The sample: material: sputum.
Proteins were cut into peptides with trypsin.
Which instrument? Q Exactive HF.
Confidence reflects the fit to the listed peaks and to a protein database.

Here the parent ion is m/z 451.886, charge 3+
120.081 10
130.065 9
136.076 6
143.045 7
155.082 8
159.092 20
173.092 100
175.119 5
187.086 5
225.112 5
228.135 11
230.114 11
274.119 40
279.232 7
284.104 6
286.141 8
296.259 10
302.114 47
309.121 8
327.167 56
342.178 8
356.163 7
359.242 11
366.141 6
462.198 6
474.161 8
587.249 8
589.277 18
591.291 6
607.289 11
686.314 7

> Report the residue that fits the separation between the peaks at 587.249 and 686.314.
The interval measures 99.065 and matches valine (V), residue mass 99.068.

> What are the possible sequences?
  DWIDGVLNNPGPG: firm, 99%

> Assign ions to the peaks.
y2 173.092
y4 327.167
b2 302.114
a2 274.119
immonium W 159.092
y3 230.114
internal-LN 228.135
b5 587.249
internal-IDG 286.141
y2-H2O 155.082
internal-LNN 342.178
b6 686.314
b2-H2O 284.104

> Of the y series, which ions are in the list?
y2, y3 and y4.

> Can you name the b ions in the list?
b2, b5 and b6.

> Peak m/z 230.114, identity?
You are looking at y3 at m/z 230.114, which corresponds to the last 3 residues (GPG), charge 1+.

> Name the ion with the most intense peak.
The peak at m/z 173.092 is y2: the last 2 residues (PG), charge 1+.